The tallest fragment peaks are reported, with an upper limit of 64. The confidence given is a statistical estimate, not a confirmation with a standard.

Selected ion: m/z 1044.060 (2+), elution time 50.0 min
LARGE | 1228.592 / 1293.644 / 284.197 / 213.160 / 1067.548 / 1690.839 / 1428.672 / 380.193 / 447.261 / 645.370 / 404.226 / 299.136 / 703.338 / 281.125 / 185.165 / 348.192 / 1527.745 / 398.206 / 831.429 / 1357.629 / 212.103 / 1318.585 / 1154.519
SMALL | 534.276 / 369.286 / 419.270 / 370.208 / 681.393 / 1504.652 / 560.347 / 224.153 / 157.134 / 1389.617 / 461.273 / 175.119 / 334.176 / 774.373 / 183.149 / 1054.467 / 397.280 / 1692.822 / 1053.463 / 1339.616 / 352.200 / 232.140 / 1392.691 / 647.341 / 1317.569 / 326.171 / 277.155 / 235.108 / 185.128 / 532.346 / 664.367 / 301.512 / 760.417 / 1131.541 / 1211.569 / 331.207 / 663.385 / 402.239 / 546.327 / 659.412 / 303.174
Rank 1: VLAIPNSVPEPPVAPSDTAGR
P(correct): 99%
Molecular formula: C92H151N25O30 | Theoretical neutral mass: 2086.1059 Da | Bonds covered: 11 of 20 | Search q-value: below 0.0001 | Protein: D-inositol 3-phosphate glycosyltransferase (OGH68_11795, A0ABY6I8C1) | Location: 184-204 | Taxon: Streptomyces peucetius | Neutral mass: 2086.105 Da | Order not shown by the fragments: V1-L2, P5-V8, P9-E10, P11-V13, P15-D17
Assignments:
157.134 LA-CO internal
175.119 y(1)
185.128 LA internal
185.165 a(2)
212.103 PN internal
213.160 b(2)
232.140 y(2)
281.125 PNS-H2O internal
284.197 b(3)
299.136 PNS internal
303.174 y(3)
326.171 VPE internal
369.286 a(4)
397.280 b(4)
398.206 PNSV internal
404.226 y(4)
534.276 y(11) 2+
703.338 y(7)
774.373 y(8)
1067.548 y(11)
1293.644 y(13)
1690.839 y(17)

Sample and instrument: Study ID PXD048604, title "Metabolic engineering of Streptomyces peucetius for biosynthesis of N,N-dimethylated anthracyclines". In terms of species, the sample is from Streptomyces peucetius subsp. caesius. Enzyme: trypsin. Spectra were acquired by HCD fragmentation; the instrument was Q Exactive HF.